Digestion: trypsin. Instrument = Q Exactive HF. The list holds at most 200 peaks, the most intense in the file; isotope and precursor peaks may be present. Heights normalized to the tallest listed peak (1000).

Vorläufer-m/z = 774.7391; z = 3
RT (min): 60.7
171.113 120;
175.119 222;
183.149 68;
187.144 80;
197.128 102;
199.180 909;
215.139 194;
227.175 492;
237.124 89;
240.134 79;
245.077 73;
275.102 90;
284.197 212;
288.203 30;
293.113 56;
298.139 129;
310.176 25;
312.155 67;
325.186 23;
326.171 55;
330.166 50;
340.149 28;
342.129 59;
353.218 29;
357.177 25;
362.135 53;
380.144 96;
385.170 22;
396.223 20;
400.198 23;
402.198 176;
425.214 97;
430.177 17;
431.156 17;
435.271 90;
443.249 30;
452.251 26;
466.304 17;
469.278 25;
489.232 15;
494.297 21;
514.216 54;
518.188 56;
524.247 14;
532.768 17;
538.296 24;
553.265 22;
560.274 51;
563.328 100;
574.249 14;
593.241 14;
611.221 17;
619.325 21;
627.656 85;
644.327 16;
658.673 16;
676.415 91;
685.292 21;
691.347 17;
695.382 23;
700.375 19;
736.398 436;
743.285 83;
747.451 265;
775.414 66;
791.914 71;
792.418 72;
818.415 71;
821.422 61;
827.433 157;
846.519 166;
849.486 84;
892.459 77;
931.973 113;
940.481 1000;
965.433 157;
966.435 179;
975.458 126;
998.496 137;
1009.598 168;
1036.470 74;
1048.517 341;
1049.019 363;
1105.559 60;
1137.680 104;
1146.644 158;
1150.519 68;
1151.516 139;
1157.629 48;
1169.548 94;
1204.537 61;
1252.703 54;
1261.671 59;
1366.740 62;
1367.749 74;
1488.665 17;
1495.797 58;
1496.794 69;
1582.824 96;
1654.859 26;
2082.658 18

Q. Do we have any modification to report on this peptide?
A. Negative.

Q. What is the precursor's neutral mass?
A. A neutral mass of 2321.195 Da follows from (m/z − 1.00728) × 3.

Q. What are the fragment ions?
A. y1 +R at 175.119 | y2 +L at 288.203 | y3 +F at 435.271 | y4 +Q at 563.328 | y5 +L at 676.415 | y6 +A at 747.451 | y7 +V at 846.519 | y9 +KY at 1137.680 | y10 +D at 1252.703 | y11 +N at 1366.740 | y12 +E at 1495.797 | y13 +S at 1582.824 | y13^2 at 791.914 | y14^2 +A at 827.433 | y16^2 +PE at 940.481 | y18^2 +TD at 1048.517 | b2 +IL at 227.175 | b4 +TD at 443.249 | y16-NH3^2 at 931.973 | a2 at 199.180 | int(VA) at 171.113 | int(LT-CO) at 187.144 | int(LT-H2O) at 197.128 | int(LT) at 215.139 | int(VAL) at 284.197 | int(PEA) at 298.139 | int(LTD-H2O) at 312.155 | int(LTD) at 330.166 | int(DPE) at 342.129 | int(PEAS) at 385.170 | int(PEASE) at 514.216 | y13^2 13C at 792.418 | y18^2 13C at 1049.019 | y11 13C at 1367.749 | y12 13C at 1496.794

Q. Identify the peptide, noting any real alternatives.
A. ILTDPEASENDKYVALQFLR 0.99

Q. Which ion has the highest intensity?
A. m/z 940.481: y16^2, the last 16 residues (PEASENDKYVALQFLR), charge 2+.